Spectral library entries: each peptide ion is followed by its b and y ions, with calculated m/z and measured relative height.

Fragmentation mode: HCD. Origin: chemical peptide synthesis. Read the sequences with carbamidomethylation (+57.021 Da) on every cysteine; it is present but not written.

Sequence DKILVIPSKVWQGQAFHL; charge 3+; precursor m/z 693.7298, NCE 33
132.102 60 y1
244.129 999 b2
269.161 749 y2
357.213 869 b3
416.229 140 y3
470.297 300 b4
487.266 110 y4
569.366 220 b5
607.327 90 y10(2+)
615.325 30 y5
650.844 80 y11(2+)
672.346 300 y6
682.450 130 b6
699.370 909 y12(2+)
755.912 240 y13(2+)
796.962 30 b14(2+)
800.405 110 y7
805.446 60 y14(2+)
861.988 150 y15(2+)
918.530 50 y16(2+)
986.484 300 y8
1085.553 130 y9
1213.648 20 y10
1300.680 30 y11
1397.732 40 y12

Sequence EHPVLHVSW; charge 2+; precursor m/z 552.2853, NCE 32
205.097 829 y1
267.109 999 b2
292.129 380 y2
357.190 150 b6(2+)
406.724 40 b7(2+)
450.240 50 b8(2+)
463.230 70 b4
528.257 130 y4
576.314 160 b5
641.341 60 y5
713.373 130 b6
812.441 70 b7
837.462 470 y7

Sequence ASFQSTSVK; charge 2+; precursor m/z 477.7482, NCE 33
147.113 180 y1
159.076 220 b2
246.181 90 y2
325.179 30 y6(2+)
333.213 180 y3
398.714 100 y7(2+)
434.261 170 y4
521.293 999 y5
649.352 759 y6
796.420 500 y7
883.452 190 y8

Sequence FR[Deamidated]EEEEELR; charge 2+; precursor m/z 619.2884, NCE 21
175.119 70 y1
288.203 100 y2
305.161 460 b2
417.246 60 y3
434.203 130 b3
467.212 50 y7(2+)
545.754 110 y8(2+)
546.288 100 y4
563.246 40 b4
675.331 120 y5
692.289 20 b5
804.373 250 y6
933.416 999 y7
950.374 20 b7
1063.458 20 b8